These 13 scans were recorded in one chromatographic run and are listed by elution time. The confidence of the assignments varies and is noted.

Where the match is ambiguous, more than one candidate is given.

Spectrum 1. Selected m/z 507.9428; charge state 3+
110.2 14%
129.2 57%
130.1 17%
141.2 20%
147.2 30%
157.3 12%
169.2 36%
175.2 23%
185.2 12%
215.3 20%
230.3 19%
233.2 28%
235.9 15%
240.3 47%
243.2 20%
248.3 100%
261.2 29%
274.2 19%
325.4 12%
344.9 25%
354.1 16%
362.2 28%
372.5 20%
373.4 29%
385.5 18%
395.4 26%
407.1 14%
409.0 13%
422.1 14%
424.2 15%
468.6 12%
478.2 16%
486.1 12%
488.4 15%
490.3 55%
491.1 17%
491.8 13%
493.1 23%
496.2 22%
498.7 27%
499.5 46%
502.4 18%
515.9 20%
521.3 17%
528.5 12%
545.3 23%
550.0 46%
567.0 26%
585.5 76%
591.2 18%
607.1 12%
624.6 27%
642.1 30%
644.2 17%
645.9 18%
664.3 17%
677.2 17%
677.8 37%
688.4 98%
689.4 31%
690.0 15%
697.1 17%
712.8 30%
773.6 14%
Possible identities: {"PAALAGGPAKPGGTGGSR": "99%"}
Mods: none
Protein's organism: Mus musculus
Annotated peaks:
141.2,a2
169.2,b2
175.2,y1
240.3,b3
344.9,y8(2+) or b9-18(2+)
354.1,b9(2+)
409.0,y9(2+) or b10-18(2+)
493.1,y11(2+)
550.0,y13(2+)
585.5,y14(2+)
591.2,y7
642.1,y15(2+)
677.8,y16(2+)
688.4,y8
689.4,y8 iso1

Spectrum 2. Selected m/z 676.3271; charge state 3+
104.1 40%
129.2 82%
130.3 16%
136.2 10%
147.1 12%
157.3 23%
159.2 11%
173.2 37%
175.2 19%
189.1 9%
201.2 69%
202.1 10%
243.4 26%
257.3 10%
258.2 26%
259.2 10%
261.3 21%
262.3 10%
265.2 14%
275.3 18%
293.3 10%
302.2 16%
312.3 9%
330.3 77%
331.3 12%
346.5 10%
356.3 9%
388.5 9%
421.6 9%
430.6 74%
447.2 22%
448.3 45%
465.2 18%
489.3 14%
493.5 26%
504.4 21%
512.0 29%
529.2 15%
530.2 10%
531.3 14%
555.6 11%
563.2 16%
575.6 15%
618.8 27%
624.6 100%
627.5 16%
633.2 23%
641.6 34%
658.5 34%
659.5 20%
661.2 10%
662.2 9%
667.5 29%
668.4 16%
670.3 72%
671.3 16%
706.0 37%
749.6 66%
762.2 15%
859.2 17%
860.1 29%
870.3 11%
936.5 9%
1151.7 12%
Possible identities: {"GVMGGQSAGPQ(+0.98)HTEAETIQK": "60%", "GVMGGQSAGPQHTEAETIQK at M+1": "30%"}
Annotated peaks (best match):
104.1,immonium M
129.2,a2 or y1-18
147.1,y1
157.3,b2
173.2,b4(2+)
258.2,y2-17
275.3,y2
421.6,b10(2+)
489.3,y4
624.6,y18(3+)
641.6,y11(2+)
706.0,y13(2+)
749.6,y14(2+)
870.3,y17(2+)

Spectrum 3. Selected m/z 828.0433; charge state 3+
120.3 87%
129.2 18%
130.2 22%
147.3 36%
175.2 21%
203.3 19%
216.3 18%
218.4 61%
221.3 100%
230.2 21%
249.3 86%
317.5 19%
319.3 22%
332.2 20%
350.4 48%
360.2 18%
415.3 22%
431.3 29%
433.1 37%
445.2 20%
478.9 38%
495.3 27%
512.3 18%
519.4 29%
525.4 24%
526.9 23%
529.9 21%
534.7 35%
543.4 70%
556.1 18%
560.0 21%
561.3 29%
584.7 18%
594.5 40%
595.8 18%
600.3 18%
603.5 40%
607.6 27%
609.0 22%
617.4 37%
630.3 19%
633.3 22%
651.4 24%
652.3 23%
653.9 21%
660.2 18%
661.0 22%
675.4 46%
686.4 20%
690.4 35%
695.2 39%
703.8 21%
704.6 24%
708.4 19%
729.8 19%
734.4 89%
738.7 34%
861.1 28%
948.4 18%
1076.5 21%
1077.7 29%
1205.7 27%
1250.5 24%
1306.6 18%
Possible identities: {"(+43.01)-IGKHFQDSEFSSSQGEDENVAK": "35%", "IGK(+43.01)HFQDSEFSSSQGEDENVAK": "35%"}
Annotated peaks (best match):
120.3,immonium F
129.2,a1 or y1-18
130.2,y1-17
147.3,y1
216.3,y4(2+)
218.4,y2
317.5,y3
431.3,y4
478.9,b8(2+)
495.3,y9(2+)
543.4,b9(2+)
603.5,b16(3+)
651.4,b11-18(2+)
660.2,b11(2+)
675.4,y6
703.8,b12(2+)
1076.5,y10
1250.5,y12

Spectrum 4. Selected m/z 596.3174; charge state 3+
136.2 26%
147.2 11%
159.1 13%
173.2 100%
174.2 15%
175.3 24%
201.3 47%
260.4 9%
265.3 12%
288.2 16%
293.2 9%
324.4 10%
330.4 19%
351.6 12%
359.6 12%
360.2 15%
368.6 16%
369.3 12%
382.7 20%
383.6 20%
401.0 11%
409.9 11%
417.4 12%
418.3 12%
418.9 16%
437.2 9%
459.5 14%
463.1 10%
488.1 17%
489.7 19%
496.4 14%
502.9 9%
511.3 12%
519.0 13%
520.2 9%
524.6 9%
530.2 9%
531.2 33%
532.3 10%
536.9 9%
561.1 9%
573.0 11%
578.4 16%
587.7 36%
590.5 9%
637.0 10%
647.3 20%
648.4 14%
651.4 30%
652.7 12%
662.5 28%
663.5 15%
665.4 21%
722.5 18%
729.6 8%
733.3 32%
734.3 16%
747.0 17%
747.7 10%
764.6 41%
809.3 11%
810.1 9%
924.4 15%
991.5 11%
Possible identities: {"(+43.01)-EVHKQVVDSAYEVIK": "75%", "EVHK(+43.01)QVVDSAYEVIK": "15%"}
Protein's organism: Mus musculus
Annotated peaks (best match):
136.2,immonium Y
147.2,y1
173.2,b1
260.4,y2
463.1,y8(2+)
590.5,parent-18(3+)
647.3,b5-18
651.4,y5
665.4,b5
722.5,y6
764.6,b13(2+) or b6
924.4,y8

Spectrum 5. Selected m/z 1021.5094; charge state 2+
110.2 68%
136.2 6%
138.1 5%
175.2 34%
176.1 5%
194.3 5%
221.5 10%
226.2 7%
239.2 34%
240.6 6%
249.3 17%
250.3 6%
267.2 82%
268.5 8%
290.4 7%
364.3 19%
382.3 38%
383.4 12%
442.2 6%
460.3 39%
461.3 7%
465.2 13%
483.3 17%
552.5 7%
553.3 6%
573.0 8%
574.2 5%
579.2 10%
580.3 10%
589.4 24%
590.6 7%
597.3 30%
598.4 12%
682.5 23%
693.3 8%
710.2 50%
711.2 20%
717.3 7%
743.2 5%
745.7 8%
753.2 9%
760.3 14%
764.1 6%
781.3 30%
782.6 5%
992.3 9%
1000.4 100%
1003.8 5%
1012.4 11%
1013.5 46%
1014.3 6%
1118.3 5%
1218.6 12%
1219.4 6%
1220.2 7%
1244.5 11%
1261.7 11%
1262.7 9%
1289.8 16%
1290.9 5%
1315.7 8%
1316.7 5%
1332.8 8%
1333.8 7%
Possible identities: {"HEDTNLASSTIIK(+43.01)EGIDR": "90%"}
Mods: carbamylation on K13
Annotated peaks:
175.2,y1
239.2,a2
249.3,b2-18
267.2,b2
290.4,y2
364.3,b3-18
382.3,b3
383.4,b3 iso1
442.2,y4-18
460.3,y4
461.3,y4 iso1
465.2,b4-18
483.3,b4
579.2,b5-18
589.4,y5
597.3,b5
598.4,b5 iso1
682.5,a6
693.3,b6-17
710.2,b6
711.2,b6 iso1
753.2,a7
760.3,y6
781.3,b7
1012.4,parent-18(2+)
1013.5,parent-17(2+)
1261.7,y11
1262.7,y11 iso1
1315.7,y12-17
1316.7,y12-17 iso1
1332.8,y12
1333.8,y12 iso1

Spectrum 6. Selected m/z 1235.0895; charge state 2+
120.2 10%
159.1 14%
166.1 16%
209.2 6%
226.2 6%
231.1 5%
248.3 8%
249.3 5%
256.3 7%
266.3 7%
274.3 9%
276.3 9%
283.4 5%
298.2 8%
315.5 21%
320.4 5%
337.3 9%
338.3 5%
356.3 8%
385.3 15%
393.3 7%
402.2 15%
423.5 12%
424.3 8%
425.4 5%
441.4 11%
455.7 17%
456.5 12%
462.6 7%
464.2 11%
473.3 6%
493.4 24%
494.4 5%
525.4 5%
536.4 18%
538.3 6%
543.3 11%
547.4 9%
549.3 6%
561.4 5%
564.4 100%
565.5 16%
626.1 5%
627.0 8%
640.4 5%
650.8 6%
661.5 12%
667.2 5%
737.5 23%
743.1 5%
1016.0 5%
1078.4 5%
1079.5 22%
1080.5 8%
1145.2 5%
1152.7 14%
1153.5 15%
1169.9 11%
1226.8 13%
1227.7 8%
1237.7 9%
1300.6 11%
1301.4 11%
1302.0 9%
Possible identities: {"KVQHAPPEMGPQPSAEASWQFF": "90%"}
Mods: none
Protein's organism: Mus musculus
Specificity: one end was not made by the enzyme
Annotated peaks:
120.2,immonium F
159.1,immonium W
166.1,y1
356.3,b3
423.5,y3-18
441.4,y3
493.4,b4
494.4,b4 iso1
536.4,a5
547.4,b5-17
564.4,b5
565.5,b5 iso1
661.5,b6
1152.7,y10-17 or b21(2+)
1300.6,b12

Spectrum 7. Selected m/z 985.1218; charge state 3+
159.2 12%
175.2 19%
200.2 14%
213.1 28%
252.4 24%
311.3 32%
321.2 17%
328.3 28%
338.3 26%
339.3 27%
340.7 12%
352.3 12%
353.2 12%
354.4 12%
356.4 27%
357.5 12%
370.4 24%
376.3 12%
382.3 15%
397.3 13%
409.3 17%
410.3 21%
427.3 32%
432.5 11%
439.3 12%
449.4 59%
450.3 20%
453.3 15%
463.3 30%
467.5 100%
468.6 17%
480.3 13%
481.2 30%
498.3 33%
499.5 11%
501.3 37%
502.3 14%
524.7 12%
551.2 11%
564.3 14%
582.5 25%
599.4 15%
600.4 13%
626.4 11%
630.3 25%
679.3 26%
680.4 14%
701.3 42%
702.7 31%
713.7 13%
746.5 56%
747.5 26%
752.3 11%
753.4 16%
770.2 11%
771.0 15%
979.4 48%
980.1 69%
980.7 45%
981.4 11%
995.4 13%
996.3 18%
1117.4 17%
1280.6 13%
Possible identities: {"QAQVATGGGPGAPPGSQ(+0.98)PDYSAAWAEYYR": "55%", "QAQVATGGGPGAPPGSQPDYSAAWAEYYR at M+1": "25%"}
Annotated peaks (best match):
159.2,immonium W
175.2,y1
200.2,b2
321.2,y2-17
328.3,b3
338.3,y2
409.3,b4-18
427.3,b4
480.3,b5-18
498.3,b5
499.5,b5 iso1
501.3,y3
502.3,y3 iso1
599.4,b6
630.3,y4
701.3,y5
746.5,y12(2+)
753.4,b9-17
979.4,parent-18(3+)
980.1,y17(2+)
995.4,b12

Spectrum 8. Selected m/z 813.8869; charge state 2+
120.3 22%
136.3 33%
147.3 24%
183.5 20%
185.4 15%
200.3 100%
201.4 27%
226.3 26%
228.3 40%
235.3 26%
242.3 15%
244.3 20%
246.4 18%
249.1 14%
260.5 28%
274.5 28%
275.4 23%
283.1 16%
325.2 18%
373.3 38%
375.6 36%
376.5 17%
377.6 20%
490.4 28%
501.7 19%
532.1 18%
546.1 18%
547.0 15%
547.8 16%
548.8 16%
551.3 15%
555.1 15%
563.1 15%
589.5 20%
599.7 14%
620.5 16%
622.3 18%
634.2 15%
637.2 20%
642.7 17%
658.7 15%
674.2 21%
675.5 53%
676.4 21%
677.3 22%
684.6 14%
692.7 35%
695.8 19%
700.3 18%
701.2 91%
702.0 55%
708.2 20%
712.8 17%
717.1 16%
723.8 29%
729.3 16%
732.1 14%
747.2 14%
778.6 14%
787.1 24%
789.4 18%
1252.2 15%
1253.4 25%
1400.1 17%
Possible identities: {"NLFDMC(+57.02)GISEAQ(+0.98)LK": "50%", "NLFDMC(+57.02)GISEAQLK at M+1": "35%"}
Annotated peaks (best match):
120.3,immonium F
147.3,y1
200.3,a2
228.3,b2
242.3,y2-18
490.4,b4
589.5,y5

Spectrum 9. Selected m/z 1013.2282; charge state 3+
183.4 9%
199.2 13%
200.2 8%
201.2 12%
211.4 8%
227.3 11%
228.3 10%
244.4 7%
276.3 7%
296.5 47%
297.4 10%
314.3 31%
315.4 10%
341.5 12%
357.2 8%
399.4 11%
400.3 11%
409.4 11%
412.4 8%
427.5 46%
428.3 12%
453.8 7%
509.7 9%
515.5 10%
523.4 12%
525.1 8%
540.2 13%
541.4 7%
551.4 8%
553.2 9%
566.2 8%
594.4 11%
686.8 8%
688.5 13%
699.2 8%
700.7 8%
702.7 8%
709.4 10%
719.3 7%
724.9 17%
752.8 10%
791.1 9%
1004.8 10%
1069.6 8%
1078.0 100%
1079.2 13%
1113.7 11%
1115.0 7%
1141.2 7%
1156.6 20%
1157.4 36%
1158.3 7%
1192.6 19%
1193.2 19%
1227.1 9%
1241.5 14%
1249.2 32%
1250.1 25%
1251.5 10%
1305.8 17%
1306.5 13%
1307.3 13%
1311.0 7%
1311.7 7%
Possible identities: {"ISIIINASAPPYTVQNELKPEQIEQLK at M+1": "70%"}
Annotated peaks:
201.2,b2
314.3,b3
399.4,a4
409.4,b4-18
427.5,b4
428.3,b4 iso1
566.2,y14(3+)
686.8,y17(3+)
1078.0,y18(2+)
1156.6,y20(2+)
1192.6,y21(2+)
1249.2,y22(2+)
1305.8,y23(2+)

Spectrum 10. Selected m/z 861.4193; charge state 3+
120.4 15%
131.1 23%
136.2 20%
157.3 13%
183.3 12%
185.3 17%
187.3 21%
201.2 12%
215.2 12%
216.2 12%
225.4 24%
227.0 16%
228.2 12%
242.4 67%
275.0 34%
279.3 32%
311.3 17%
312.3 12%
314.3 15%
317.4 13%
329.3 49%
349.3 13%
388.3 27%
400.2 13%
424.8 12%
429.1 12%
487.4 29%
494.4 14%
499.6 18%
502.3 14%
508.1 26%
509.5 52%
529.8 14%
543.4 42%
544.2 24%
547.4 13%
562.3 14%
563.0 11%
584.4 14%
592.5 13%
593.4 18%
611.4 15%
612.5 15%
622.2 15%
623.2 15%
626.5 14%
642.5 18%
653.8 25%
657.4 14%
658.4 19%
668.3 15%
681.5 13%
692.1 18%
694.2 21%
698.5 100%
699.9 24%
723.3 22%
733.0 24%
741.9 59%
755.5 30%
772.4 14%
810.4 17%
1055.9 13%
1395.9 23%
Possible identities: unknown

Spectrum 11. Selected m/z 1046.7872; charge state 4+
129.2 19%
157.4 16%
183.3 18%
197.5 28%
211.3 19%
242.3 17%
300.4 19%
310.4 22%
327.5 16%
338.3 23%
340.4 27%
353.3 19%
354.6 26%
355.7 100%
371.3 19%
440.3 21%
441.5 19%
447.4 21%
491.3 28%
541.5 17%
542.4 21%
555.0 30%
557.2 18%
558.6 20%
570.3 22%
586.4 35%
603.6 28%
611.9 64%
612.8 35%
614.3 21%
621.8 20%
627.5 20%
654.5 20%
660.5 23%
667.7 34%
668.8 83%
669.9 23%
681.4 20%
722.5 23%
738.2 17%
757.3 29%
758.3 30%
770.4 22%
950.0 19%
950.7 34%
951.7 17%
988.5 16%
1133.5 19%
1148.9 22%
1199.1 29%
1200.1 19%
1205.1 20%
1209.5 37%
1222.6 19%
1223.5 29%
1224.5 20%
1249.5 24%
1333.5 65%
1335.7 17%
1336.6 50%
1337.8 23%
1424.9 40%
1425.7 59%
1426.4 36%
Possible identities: {"KIIPTLEEGLQLPSPTATSQLPLESDAVEC(+57.02)LNYQHYK at M+1": "55%", "KIIPTLEEGLQLPSPTATSQLPLESDAVEC(+57.02)LN(+0.98)YQHYK": "15%", "KIIPTLEEGLQLPSPTATSQ(+0.98)LPLESDAVEC(+57.02)LNYQHYK": "10%"}
Annotated peaks (best match):
129.2,y1-18
242.3,b2
310.4,y2
338.3,b3-17
447.4,y3
491.3,b9(2+)
611.9,b11(2+)
668.8,b12(2+)
738.2,y5
770.4,y12(2+)
1222.6,b11
1335.7,b12
1336.6,y10-17
1337.8,y10-17 iso1
1424.9,y25(2+)

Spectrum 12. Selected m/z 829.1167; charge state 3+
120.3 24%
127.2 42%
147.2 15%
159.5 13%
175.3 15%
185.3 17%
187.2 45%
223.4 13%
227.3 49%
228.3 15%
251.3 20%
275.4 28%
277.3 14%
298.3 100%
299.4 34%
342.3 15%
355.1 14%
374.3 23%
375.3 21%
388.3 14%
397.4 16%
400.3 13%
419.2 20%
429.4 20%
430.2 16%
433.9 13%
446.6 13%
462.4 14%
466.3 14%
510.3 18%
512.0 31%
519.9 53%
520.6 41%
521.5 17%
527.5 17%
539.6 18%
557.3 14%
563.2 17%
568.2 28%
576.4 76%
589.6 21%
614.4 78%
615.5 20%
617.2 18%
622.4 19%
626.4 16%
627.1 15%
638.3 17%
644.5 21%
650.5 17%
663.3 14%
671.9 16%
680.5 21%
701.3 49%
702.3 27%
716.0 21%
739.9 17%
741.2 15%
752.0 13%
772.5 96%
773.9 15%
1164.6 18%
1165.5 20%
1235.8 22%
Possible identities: {"VPTVLQTAGK(+43.01)LVADNYASPELGAK": "90%"}
Mods: carbamylation on K10
Protein's organism: Mus musculus
Annotated peaks:
147.2,y1
275.4,y3
298.3,b3
388.3,y4
397.4,b4
510.3,b5
519.9,b10(2+)
576.4,b11(2+)
614.4,y6
615.5,y6 iso1
638.3,b6
701.3,y7
702.3,y7 iso1
772.5,y8
1164.6,y11
1235.8,y12

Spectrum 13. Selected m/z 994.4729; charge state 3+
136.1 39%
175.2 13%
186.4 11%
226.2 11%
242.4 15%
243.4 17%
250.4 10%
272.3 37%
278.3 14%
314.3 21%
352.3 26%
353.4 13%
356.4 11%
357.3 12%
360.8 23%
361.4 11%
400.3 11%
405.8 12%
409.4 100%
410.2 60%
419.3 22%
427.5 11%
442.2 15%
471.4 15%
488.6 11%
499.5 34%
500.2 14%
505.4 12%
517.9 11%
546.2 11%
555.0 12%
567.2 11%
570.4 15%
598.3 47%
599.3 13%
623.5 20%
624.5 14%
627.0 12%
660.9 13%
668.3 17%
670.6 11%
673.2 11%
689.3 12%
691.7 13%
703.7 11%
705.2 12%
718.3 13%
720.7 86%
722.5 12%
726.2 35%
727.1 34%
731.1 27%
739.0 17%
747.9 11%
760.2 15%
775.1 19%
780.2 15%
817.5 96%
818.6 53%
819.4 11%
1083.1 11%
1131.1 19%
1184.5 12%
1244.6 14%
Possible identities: {"VDHFVQWGVDNYNYLQ(+0.98)NAPPGFFPR": "25%", "VDHFVQ(+0.98)WGVDNYNYLQNAPPGFFPR": "20%", "VDHFVQWGVDNYNYLQN(+0.98)APPGFFPR": "15%", "VDHFVQWGVDNYN(+0.98)YLQNAPPGFFPR": "15%"}
Annotated peaks (best match):
136.1,immonium Y
175.2,y1
250.4,b4(2+)
272.3,y2
352.3,b3
360.8,y6(2+)
409.4,y7(2+)
419.3,y3
499.5,b4
598.3,b5
599.3,b5 iso1
623.5,y5
720.7,y6
726.2,b6
731.1,b12(2+)
817.5,y7
818.6,y7 iso1
1083.1,b18(2+)
1244.6,y11

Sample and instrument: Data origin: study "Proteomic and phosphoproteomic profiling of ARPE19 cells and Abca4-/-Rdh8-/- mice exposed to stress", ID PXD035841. Organisms in this study: Homo sapiens and Mus musculus. The sample: genotype: Abca4-/-Rdh8-/- double knockout; material: retina. The digesting enzyme was trypsin. Spectra were recorded on Orbitrap Fusion Lumos using HCD fragmentation. Expect fragment mass errors of up to 0.5 m/z.